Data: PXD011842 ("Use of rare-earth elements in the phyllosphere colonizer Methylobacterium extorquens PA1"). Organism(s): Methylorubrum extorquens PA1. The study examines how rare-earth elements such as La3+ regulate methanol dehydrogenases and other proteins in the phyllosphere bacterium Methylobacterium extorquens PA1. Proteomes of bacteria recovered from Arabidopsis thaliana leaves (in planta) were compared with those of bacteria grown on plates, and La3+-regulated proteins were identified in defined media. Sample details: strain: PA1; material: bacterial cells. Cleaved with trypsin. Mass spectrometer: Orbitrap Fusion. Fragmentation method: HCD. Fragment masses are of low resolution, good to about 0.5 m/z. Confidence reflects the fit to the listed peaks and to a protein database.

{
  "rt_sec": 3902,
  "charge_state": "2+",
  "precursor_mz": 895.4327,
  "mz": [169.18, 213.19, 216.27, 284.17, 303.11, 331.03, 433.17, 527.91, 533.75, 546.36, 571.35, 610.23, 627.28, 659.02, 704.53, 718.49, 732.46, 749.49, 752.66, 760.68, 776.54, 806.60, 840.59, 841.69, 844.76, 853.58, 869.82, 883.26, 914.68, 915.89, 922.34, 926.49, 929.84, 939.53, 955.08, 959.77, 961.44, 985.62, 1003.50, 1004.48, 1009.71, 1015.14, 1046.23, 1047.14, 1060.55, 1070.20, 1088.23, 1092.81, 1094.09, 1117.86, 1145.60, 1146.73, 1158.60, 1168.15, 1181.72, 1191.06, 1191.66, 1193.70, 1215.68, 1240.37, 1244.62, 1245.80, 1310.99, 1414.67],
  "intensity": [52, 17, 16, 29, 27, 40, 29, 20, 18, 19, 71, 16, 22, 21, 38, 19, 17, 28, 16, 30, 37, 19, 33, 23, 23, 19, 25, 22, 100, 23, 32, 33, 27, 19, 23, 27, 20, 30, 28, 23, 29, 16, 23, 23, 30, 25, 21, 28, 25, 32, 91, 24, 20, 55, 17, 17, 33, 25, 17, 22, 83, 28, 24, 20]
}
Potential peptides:
  NTC[+57.0215]GIVC[+57.0215]APITLDEAR [0.99]
Modified residues: carbamidomethylation on C3 and carbamidomethylation on C7; Elemental formula: C73H124N22O26S2; Theoretical neutral mass: 1788.8499 Da; Error: +0.6 ppm; Matched intensity: 27%; Neutral mass: 1788.851 Da; Order not fixed by the main ion series: N1-T2, P9-I10, T11-R16
Peak labels: 704.53: y6, 914.68: y8, 985.62: y9, 1145.60: y10, 1244.62: y11, 1414.67: y13, 216.27: b2, 433.17: b4, 546.36: b5, 627.28: b6-H2O, 1146.73: y10 13C, 1245.80: y11 13C